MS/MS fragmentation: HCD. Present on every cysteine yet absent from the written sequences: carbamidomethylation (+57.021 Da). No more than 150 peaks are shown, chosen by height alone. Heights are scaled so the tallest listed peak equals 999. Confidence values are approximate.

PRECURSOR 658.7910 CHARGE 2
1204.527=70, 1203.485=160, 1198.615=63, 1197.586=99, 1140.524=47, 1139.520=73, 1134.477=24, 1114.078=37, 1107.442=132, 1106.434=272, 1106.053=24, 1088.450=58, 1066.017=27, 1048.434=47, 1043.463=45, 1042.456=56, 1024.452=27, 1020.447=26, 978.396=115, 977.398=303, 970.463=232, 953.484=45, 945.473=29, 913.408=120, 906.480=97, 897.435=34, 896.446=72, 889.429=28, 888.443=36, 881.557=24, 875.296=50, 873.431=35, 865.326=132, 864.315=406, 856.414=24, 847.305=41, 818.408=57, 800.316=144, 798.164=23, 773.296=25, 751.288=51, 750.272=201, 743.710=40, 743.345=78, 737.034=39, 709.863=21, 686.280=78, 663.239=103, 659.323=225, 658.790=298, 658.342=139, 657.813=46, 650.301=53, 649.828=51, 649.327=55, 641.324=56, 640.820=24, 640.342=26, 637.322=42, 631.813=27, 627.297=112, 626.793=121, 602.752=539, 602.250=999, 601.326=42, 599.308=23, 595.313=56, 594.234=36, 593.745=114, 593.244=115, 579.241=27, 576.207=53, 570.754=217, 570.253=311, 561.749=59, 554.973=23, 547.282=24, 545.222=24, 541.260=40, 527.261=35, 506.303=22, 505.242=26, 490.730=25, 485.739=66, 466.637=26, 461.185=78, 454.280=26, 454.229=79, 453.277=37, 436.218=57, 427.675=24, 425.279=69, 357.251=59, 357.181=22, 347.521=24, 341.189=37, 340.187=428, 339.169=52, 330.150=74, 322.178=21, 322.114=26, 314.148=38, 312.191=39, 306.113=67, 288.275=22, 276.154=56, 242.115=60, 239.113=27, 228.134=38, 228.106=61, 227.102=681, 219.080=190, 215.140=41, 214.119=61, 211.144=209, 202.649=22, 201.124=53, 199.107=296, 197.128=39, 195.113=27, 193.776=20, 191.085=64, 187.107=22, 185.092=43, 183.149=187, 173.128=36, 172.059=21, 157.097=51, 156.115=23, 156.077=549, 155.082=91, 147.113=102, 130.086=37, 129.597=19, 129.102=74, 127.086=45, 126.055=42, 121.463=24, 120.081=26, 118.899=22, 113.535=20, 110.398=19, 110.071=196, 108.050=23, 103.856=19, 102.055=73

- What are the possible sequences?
  1. IPEINSSDM[Oxidation]SAH (0.99)

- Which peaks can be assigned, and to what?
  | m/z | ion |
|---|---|
| 102.055 | E immonium |
| 110.071 | H immonium |
| 156.077 | y1 |
| 183.149 | a2 |
| 199.107 | internal PE-CO |
| 211.144 | b2 |
| 227.102 | internal PE |
| 228.106 | internal PE iso1 |
| 228.134 | internal IN |
| 306.113 | internal M[Oxidation]SA |
| 312.191 | a3 |
| 314.148 | y3 |
| 322.178 | b3-H2O |
| 340.187 | b3 |
| 341.189 | b3 iso1 |
| 454.229 | internal PEIN |
| 461.185 | y4 |
| 541.260 | internal PEINS |
| 570.253 | y11-CH4SO 2+ |
| 570.754 | y11-CH4SO 2+ iso1 |
| 576.207 | y5 |
| 593.244 | y11-H2O 2+ |
| 593.745 | y11-H2O 2+ iso1 |
| 602.250 | y11 2+ |
| 602.752 | y11 2+ iso1 |
| 626.793 | prec-CH4SO 2+ |
| 627.297 | prec-CH4SO 2+ iso1 |
| 637.322 | b6-NH3 |
| 658.790 | prec 2+ |
| 663.239 | y6 |
| 750.272 | y7 |
| 800.316 | y8-CH4SO |
| 864.315 | y8 |
| 977.398 | y9 |
| 978.396 | y9 iso1 |
| 1106.434 | y10 |
| 1107.442 | y10 iso1 |
| 1203.485 | y11 |